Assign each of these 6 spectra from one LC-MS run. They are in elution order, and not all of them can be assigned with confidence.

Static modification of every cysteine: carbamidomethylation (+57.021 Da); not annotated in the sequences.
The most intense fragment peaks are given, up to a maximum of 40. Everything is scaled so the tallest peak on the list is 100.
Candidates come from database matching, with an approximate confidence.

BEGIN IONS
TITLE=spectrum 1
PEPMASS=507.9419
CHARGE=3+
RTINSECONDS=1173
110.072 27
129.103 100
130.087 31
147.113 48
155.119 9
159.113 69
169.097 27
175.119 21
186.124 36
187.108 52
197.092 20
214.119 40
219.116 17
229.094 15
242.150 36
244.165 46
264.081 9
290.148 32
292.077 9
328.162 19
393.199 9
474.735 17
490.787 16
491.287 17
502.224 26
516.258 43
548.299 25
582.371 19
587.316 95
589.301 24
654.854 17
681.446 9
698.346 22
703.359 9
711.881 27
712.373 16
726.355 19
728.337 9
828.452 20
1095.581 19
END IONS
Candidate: VNNVN[Deamidated]GNQVGHLKK [high]
Mass error: -1.4 ppm
Backbone bonds with an ion: 8 of 13
Order not shown by the fragments: G6-Q8, G10-K13
Labelled peaks: 110.072: H immonium, 129.103: y1-H2O, 130.087: y1-NH3, 147.113: y1, 186.124: a2, 197.092: b2-NH3, 214.119: b2, 328.162: b3, 490.787: y9²⁺, 491.287: y9²⁺ M+1, 548.299: y10²⁺, 582.371: y5, 654.854: y12²⁺, 681.446: y6, 703.359: y13-NH3²⁺, 711.881: y13²⁺, 1095.581: y10

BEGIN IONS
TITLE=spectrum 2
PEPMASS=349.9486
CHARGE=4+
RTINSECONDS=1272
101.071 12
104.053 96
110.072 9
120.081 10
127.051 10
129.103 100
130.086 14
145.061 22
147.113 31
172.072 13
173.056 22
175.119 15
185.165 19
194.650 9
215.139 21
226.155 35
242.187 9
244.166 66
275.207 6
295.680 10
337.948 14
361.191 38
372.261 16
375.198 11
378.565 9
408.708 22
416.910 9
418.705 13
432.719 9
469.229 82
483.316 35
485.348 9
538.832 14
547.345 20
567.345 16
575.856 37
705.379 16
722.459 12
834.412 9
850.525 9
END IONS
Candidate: MN[Deamidated]GQNRPLIKPK [very high]
Mass error: -0.3 ppm
Backbone bonds with an ion: 7 of 11
Order not shown by the fragments: M1-N2, N5-L8
Labelled peaks: 101.071: Q immonium, 104.053: M immonium, 129.103: y1-H2O, 130.086: y1-NH3, 147.113: y1, 226.155: y2-H2O, 244.166: y2, 372.261: y3, 483.316: y8²⁺, 485.348: y4, 538.832: y9-NH3²⁺, 547.345: y9²⁺, 567.345: y10-NH3²⁺, 575.856: y10²⁺

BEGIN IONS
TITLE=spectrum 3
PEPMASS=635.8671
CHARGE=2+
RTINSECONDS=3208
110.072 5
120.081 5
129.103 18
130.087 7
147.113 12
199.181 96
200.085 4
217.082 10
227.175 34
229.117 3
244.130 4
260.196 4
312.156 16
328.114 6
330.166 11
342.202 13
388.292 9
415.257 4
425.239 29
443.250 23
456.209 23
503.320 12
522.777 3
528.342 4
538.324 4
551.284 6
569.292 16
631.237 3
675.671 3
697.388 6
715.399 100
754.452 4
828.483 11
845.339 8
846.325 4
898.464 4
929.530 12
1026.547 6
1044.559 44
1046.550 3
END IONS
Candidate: LIDTIPDDKLK [very high]
Mass error: +1.3 ppm
Backbone bonds with an ion: 8 of 10
Order not shown by the fragments: P6-D7
Labelled peaks: 129.103: y1-H2O, 130.087: y1-NH3, 147.113: y1, 199.181: a2, 217.082: DT internal, 227.175: b2, 229.117: ID internal, 244.130: DK internal, 260.196: y2, 312.156: IDT-H2O internal, 328.114: PDD internal, 330.166: IDT internal, 342.202: b3, 388.292: y3, 415.257: a4, 425.239: b4-H2O, 443.250: b4, 456.209: PDDK internal, 503.320: y4, 538.324: b5-H2O, 569.292: PDDKL internal, 697.388: y6-H2O, 715.399: y6, 828.483: y7, 929.530: y8, 1026.547: y9-H2O, 1044.559: y9

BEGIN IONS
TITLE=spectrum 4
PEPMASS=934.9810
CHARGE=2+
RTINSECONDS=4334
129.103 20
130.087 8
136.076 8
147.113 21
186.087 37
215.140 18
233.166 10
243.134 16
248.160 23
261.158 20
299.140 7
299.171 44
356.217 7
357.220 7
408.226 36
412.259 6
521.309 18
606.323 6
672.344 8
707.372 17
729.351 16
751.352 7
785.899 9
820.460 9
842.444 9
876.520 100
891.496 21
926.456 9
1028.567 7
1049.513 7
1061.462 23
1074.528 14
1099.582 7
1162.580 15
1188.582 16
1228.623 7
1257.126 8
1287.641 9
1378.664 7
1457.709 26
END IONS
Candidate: ANLLNN[Deamidated]EAHAITMQVTK [moderate] or ANLLN[Deamidated]NEAHAITMQVTK [very low]
Labelled peaks (first sequence): 129.103: y1-H2O, 130.087: y1-NH3, 147.113: y1, 186.087: b2, 215.140: IT internal, 248.160: y2, 299.171: b3, 412.259: b4, 606.323: y5, 672.344: y12²⁺, 707.372: y6, 729.351: y13²⁺, 785.899: y14²⁺, 820.460: y7, 842.444: y15²⁺, 891.496: y8, 926.456: p-NH3²⁺, 1028.567: y9, 1049.513: b10, 1099.582: y10, 1162.580: b11, 1228.623: y11, 1457.709: y13

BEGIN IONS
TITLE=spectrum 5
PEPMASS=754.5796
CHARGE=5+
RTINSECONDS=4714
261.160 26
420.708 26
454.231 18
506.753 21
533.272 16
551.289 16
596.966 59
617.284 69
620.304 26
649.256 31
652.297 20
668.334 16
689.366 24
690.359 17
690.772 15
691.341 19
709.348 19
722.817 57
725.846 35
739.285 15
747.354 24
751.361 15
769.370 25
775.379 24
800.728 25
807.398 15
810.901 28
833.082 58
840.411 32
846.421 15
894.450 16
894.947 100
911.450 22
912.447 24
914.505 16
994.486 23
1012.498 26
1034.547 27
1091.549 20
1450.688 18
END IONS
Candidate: IFPPETSASVAATPPPSTASAPAAVN[Deamidated]SSASADKPLSNMK [low] or IFPPETSASVAATPPPSTASAPAAVNSSASADKPLSN[Deamidated]MK [very low]
Labelled peaks (first sequence): 261.160: b2, 454.231: PPSTA internal, 596.966: y18³⁺, 668.334: y13²⁺, 689.366: y6, 725.846: y14²⁺, 775.379: y15²⁺, 800.728: y25³⁺, 810.901: y16²⁺, 833.082: y26³⁺, 846.421: y17²⁺, 894.947: y18²⁺, 912.447: b9-H2O, 1450.688: y14

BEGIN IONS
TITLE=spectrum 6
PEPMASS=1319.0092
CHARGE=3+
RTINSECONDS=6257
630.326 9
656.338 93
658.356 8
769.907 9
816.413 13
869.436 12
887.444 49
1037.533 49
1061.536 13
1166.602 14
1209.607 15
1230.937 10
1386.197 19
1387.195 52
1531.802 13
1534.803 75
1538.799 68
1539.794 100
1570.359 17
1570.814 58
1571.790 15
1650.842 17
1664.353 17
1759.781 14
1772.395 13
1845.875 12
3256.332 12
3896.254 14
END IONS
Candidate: APVFGASWAPLSPHASGSLPSVYHPYIQPQGVPPAESR [low]
Labelled peaks: 630.326: b7, 656.338: y6, 769.907: y14²⁺, 816.413: b8, 869.436: b9-H2O, 887.444: b9, 1037.533: y10, 1061.536: y19²⁺, 1166.602: b12-H2O, 1386.197: y26²⁺, 1534.803: y29²⁺, 1538.799: y14, 1539.794: y14 M+1

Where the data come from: Sample organism: Homo sapiens. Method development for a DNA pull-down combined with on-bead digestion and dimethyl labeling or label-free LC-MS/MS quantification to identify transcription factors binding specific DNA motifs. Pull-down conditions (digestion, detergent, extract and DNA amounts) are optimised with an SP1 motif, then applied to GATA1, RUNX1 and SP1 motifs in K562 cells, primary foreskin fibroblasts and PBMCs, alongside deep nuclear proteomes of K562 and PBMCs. Recorded for this sample: method: label-free. The proteins were cleaved with trypsin. The spectra were recorded with HCD fragmentation.